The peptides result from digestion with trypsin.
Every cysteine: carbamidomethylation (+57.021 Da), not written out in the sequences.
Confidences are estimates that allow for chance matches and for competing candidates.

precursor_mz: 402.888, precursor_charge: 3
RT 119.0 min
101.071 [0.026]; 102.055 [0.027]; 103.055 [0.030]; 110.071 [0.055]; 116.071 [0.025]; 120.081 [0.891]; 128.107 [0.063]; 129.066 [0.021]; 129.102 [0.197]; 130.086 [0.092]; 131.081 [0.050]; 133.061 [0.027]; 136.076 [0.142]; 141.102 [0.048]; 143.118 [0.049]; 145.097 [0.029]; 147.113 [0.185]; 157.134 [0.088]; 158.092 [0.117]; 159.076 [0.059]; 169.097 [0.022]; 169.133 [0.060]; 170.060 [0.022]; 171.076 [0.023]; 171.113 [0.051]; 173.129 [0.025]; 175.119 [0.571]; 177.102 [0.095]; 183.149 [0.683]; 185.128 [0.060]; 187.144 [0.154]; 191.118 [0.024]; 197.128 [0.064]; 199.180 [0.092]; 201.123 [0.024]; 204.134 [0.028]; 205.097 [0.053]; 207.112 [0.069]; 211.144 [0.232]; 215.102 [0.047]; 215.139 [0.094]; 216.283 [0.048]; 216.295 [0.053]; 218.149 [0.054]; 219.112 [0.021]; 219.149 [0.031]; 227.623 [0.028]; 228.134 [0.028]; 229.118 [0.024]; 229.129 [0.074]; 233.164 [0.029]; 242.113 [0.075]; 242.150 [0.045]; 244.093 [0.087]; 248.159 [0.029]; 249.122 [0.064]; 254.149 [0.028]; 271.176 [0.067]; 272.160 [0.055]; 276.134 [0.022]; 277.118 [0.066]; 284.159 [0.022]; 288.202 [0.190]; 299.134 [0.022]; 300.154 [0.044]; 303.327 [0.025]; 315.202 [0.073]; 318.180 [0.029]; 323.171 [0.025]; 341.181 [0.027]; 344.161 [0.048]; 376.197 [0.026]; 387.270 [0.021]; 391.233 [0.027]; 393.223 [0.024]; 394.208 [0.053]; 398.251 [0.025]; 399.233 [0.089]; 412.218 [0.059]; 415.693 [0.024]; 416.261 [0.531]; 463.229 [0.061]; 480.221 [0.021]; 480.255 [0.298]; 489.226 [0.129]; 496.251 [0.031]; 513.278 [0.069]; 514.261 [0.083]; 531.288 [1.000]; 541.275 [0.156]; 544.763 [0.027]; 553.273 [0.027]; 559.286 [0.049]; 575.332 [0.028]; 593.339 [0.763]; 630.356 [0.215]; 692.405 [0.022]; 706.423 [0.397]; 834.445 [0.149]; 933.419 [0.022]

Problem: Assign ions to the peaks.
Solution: Q immonium (101.071), F immonium (120.081), a2+ (131.081), internal LG-CO (143.118), y1-NH3+ (158.092), b2+ (159.076), internal LG (171.113), y1+ (175.119), internal GF-CO (177.102), internal TL-CO (187.144), internal TL-H2O (197.128), internal GF (205.097), internal VD (215.102), internal TL (215.139), b3-H2O+ (242.113), internal QL (242.150), internal DQ (244.093), internal TLG-H2O (254.149), y2-NH3+ (271.176), internal TLG (272.160), y2+ (288.202), internal LGF (318.180), y3-H2O+ (398.251), y3-NH3+ (399.233), b5-H2O+ (412.218), y3+ (416.261), y4-H2O+ (513.278), y4-NH3+ (514.261), y4+ (531.288), b6-H2O+ (559.286), y5+ (630.356), y7+ (834.445)

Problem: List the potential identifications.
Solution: ASTLGFVDQLR
Reliability: confident

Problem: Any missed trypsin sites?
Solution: Missed sites: 0.